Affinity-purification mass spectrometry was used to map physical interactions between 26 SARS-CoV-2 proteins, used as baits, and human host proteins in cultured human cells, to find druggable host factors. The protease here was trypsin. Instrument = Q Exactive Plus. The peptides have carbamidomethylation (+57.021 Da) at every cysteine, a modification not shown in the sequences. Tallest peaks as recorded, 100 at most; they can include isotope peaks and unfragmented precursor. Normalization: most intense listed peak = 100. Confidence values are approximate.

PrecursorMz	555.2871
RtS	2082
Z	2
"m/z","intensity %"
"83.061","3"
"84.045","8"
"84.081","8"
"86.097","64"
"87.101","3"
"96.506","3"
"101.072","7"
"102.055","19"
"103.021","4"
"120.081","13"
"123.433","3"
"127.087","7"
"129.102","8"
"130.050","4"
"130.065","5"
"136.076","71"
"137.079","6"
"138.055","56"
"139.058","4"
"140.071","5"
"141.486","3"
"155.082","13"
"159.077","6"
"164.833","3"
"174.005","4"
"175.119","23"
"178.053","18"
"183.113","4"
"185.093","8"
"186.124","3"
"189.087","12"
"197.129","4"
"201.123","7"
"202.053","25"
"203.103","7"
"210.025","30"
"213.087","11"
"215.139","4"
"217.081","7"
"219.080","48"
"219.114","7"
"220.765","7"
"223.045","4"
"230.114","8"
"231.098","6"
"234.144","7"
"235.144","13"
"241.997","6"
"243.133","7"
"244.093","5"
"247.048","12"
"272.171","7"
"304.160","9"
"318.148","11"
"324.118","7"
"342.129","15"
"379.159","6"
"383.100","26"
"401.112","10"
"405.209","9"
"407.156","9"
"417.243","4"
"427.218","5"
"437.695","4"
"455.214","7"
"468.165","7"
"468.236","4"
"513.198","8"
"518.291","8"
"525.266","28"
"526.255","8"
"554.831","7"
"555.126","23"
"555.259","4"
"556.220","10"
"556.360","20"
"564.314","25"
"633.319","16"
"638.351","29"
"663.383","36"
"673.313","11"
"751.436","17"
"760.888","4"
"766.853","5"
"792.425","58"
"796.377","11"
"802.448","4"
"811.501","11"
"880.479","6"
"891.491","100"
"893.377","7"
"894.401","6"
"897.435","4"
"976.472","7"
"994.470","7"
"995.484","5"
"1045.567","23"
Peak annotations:
175.119 y1
304.160 y2
417.243 y3
564.314 y4
663.383 y5
792.425 y6
891.491 y7
219.080 b2
318.148 b3
155.082 b2-CH4SO
84.045 immonium E-H2O
86.097 immonium L/I
102.055 immonium E
120.081 immonium F
87.101 immonium L/I+i
Hits: {"AM(ox)VEVFLER": 0.99}
Explained intensity: 34%
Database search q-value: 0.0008